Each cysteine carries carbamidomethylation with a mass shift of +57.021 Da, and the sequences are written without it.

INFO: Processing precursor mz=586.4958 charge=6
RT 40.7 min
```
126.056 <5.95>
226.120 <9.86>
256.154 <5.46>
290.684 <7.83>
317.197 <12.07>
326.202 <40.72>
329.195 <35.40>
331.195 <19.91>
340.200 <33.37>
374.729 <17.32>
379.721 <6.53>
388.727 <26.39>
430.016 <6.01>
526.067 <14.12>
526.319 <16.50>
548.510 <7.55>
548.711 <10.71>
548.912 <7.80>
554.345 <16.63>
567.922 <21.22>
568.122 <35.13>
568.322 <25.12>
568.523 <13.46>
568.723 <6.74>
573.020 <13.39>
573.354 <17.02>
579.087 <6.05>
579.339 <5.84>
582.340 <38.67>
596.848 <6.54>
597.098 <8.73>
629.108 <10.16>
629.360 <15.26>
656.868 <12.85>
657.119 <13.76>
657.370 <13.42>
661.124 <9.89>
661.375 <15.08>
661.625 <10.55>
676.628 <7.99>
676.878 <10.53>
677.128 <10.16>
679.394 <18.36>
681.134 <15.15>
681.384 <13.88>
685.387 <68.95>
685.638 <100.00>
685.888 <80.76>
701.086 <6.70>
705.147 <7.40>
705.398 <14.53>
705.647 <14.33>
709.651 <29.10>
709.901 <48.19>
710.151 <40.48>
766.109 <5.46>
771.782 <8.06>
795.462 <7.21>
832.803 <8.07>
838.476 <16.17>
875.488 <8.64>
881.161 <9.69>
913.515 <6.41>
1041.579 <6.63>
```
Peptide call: ERKPAPPPQEAPDVVADRRPPVILLDSAARPR
Posterior probability: 0.90
Elemental formula: C154H257N49O45; Monoisotopic mass: 3512.9328 Da; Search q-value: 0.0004; Neutral mass: 3512.931 Da; Stretches of unproven order: E1-P4, P12-D13, V14-D17, R18-D26, S27-R32
Interpreted peaks: 329.195 -> y(6) 2+ | 573.020 -> y(15) 3+ | 701.086 -> y(19) 3+ | 771.782 -> y(21) 3+ | 795.462 -> y(22) 3+ | 838.476 -> y(23) 3+ | 881.161 -> y(24) 3+ | 913.515 -> y(25) 3+ | 256.154 -> b(4) 2+ | 582.340 -> b(5) | 679.394 -> b(6) | 340.200 -> b(6) 2+ | 388.727 -> b(7) 2+ | 331.195 -> b(6)-H2O 2+ | 379.721 -> b(7)-H2O 2+ | 554.345 -> a(5) | 573.354 -> y(15) 3+ isotope

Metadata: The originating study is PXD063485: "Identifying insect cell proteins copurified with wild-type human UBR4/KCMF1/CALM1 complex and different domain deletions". Organism: Trichoplusia ni. Digestion of the proteins employed trypsin. Acquisition: HCD on Orbitrap Exploris 480.